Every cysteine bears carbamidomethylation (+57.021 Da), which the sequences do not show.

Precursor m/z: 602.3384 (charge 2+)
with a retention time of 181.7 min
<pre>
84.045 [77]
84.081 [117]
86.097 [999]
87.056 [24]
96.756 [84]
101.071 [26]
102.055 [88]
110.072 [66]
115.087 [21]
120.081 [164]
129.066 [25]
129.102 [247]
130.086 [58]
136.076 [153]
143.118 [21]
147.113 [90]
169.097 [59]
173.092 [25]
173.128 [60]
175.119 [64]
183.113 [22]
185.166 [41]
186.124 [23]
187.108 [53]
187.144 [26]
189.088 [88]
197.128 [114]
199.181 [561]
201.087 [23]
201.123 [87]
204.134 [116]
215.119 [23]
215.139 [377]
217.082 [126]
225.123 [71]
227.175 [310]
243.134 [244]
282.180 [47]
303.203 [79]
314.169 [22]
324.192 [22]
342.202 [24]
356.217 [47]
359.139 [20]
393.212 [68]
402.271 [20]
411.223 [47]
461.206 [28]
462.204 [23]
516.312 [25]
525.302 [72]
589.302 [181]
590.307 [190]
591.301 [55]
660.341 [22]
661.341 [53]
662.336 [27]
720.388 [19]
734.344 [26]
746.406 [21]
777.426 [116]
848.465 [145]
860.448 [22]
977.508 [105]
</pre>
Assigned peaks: y1 147.113, y2 204.134, y3 303.203, y4 402.271, y5 516.312, y8 777.426, y9 848.465, y10 977.508, b2 227.175, b3 356.217, y1-H2O 129.102, y1-NH3 130.086, y2-H2O 186.124, y2-NH3 187.108, a2 199.181, int. AG-CO 101.071, int. AG 129.066, int. EA-CO 173.092, int. EA 201.087, int. LE-CO 215.139, int. LE-H2O 225.123, int. LE 243.134, int. LEA 314.169, immonium E-H2O 84.045, immonium K-NH3 84.081, immonium L/I 86.097, immonium N 87.056, immonium E 102.055, immonium F 120.081
Match: ILEAGGFNVVGK (99%)
Precursor error: -3.1 ppm; Bonds covered: 8 of 11

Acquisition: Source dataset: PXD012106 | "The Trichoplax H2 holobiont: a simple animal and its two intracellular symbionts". Sample species: Trichoplax sp. H2. Cleaved with trypsin. The instrument in this experiment was Q Exactive; ions were fragmented by HCD.